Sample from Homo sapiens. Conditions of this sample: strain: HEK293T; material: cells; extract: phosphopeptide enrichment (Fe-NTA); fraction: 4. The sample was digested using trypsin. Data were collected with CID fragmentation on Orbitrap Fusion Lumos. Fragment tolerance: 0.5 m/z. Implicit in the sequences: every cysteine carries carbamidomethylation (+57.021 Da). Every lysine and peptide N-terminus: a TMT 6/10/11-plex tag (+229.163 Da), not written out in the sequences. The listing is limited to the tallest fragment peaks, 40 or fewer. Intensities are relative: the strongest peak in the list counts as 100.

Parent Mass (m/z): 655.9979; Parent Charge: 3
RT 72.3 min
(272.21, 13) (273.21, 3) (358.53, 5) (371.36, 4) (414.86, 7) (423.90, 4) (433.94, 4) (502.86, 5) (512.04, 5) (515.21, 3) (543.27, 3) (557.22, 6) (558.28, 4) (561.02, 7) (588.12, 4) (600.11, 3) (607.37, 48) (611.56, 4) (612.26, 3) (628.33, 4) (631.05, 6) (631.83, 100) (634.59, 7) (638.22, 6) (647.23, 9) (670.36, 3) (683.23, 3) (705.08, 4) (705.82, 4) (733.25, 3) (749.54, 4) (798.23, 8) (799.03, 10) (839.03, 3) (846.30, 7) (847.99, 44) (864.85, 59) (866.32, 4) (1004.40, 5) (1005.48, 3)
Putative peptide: SSNQSISS(+79.97)PVLDAVPR (favoured, 80%) or SSNQSIS(+79.97)SPVLDAVPR (outside chance, 10%)
The fragments leave the site open.
Protein's organism: Homo sapiens
Peaks accounted for (top candidate): 847.99 b14(2+), 272.21 y2, 799.03 b14-H3PO4(2+), 846.30 b6, 557.22 y5, 433.94 y8(2+), 866.32 y8, 749.54 b13-H3PO4(2+), 628.33 b4-H2O, 670.36 y6, 733.25 b5